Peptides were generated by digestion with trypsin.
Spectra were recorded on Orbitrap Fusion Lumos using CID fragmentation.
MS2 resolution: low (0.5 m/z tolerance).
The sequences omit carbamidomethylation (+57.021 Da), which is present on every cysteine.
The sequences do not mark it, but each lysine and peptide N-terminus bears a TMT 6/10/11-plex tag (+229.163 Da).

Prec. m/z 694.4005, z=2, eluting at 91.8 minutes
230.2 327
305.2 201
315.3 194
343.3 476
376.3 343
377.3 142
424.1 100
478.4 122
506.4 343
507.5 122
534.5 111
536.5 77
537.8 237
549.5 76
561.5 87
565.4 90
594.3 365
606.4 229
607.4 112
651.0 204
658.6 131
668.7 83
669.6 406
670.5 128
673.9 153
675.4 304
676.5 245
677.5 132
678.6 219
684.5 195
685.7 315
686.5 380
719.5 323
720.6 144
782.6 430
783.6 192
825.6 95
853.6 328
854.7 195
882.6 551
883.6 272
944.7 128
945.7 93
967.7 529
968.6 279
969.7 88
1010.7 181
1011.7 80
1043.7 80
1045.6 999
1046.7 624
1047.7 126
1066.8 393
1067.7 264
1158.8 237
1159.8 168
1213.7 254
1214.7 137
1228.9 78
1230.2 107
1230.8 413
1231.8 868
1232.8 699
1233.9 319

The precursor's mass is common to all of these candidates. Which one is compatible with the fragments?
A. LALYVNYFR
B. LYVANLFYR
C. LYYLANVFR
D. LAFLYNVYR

(C)
Matched fragment ions of the b and y series: 4 for A, 7 for B, 12 for C and 4 for D.

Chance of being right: 0.99
Annotated peaks:
m/z 1045.6: y8
m/z 1046.7: y8 iso1
m/z 882.6: y7
m/z 967.7: b6
m/z 343.3: b1
m/z 782.6: b4
m/z 669.6: b3
m/z 1066.8: b7
m/z 506.4: b2
m/z 853.6: b5
m/z 719.5: y6
m/z 685.7: precursor-H2O++
m/z 968.6: b6 iso1
m/z 883.6: y7 iso1
m/z 1067.7: b7 iso1
m/z 1213.7: b8
m/z 606.4: y5
m/z 305.2: y2-NH3
m/z 854.7: b5 iso1
m/z 315.3: a1
m/z 783.6: b4 iso1
m/z 720.6: y6 iso1
m/z 1214.7: b8 iso1
m/z 670.5: b3 iso1
m/z 507.5: b2 iso1
m/z 478.4: a2
m/z 607.4: y5 iso1
m/z 825.6: a5